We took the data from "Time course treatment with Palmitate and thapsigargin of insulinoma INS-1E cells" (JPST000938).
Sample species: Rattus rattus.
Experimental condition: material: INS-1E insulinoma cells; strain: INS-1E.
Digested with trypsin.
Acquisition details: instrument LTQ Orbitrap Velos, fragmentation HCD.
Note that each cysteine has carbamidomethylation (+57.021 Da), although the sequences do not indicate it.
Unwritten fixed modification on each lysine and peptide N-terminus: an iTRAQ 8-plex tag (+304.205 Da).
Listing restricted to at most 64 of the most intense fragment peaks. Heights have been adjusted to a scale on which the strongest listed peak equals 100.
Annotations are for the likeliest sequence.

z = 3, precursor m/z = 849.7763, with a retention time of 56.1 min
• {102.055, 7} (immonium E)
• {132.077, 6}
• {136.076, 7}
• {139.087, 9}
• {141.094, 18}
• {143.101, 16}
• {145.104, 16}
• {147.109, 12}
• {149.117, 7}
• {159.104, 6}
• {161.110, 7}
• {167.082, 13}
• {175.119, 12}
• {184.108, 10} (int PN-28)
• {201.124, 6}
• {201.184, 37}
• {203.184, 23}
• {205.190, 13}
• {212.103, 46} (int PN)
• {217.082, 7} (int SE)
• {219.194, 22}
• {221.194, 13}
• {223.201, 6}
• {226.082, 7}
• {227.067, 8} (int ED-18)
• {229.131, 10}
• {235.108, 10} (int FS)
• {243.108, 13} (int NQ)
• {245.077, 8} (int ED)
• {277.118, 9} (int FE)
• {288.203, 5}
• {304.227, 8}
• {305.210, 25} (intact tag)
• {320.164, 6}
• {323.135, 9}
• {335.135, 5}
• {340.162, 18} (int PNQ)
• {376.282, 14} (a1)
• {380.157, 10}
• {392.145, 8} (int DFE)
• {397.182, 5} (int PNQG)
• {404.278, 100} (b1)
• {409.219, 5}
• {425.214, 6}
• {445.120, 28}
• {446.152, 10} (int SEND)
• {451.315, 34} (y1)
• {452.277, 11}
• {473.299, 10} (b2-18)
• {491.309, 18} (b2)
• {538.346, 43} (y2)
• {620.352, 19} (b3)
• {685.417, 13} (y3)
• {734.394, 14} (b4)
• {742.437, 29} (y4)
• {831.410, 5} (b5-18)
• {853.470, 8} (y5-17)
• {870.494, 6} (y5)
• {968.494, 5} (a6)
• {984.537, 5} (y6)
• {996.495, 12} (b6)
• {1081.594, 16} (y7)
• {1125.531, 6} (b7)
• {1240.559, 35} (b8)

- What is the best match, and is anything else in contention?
  1. VSENDFEDLLPNQGFSK: 99%